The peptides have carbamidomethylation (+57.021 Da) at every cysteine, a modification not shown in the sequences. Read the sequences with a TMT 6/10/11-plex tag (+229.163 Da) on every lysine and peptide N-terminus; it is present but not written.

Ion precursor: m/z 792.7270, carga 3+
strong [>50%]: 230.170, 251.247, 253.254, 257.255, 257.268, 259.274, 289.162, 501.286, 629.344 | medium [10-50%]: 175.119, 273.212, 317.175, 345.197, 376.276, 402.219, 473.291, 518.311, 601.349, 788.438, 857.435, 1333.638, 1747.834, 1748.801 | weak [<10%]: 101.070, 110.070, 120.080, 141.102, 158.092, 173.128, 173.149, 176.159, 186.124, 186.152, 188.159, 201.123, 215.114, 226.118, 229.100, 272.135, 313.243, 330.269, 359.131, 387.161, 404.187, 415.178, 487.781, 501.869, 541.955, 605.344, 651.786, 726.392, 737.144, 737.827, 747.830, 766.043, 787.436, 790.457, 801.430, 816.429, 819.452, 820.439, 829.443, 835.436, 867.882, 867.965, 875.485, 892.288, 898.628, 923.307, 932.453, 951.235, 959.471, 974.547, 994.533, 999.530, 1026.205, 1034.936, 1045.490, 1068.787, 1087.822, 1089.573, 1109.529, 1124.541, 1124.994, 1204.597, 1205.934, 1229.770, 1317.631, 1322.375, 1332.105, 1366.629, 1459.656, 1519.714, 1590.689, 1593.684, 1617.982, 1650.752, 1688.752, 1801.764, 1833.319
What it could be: {"DGVQPMWEDDVNKDGGR": "secure, 99%"}
Mods: only the fixed ones
Formula: C95[13C]8H160N26[15N]2O34S
Calculated mass: 2375.1582 Da
Precursor mass error: +0.4 ppm
Intensity explained: 41%
Protein match: Translation initiation factor 4E (MGAL_10B077300, A0A8B6BYL3)
Residues: 782-798
Precursor neutral mass: 2375.159 Da
Order taken from the database: N12-K13
What each peak is:
mz,ion
101.070,Q immonium
158.092,y1-NH3
175.119,y1
215.114,y2-NH3
230.170,cleaved tag
272.135,y3-NH3
289.162,y3
345.197,b1
387.161,y4-NH3
402.219,b2
404.187,y4
415.178,internal PMW
473.291,a3
487.781,y7++
501.286,b3
601.349,a4
629.344,b4
726.392,b5
829.443,a6
857.435,b6
875.485,y6
974.547,y7
1089.573,y8
1204.597,y9
1333.638,y10
1519.714,y11
1650.752,y12
1747.834,y13

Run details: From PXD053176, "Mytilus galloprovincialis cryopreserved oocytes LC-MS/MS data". The sample was sourced from Mytilus galloprovincialis. The study tests how two cryoprotectants, dimethyl sulfoxide and ethylene glycol, affect Mediterranean mussel oocytes, either alone with flash freezing or followed by monitored slow freezing, against seawater controls. Oocytes from four females were split into five treatments. The 20 samples were TMT-labelled and pooled, so each run holds a mix of conditions. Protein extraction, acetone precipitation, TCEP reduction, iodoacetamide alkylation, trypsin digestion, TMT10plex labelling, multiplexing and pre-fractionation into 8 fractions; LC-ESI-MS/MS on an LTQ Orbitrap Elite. Experimental condition: material: oocytes; multiplexed conditions: seawater control, DMSO 1.5 M, ethylene glycol 1.5 M, each cryoprotectant with flash freezing or monitored slow freezing; fraction: 3. Enzymatic digestion was performed using trypsin. Instrument for these spectra: LTQ Orbitrap Elite.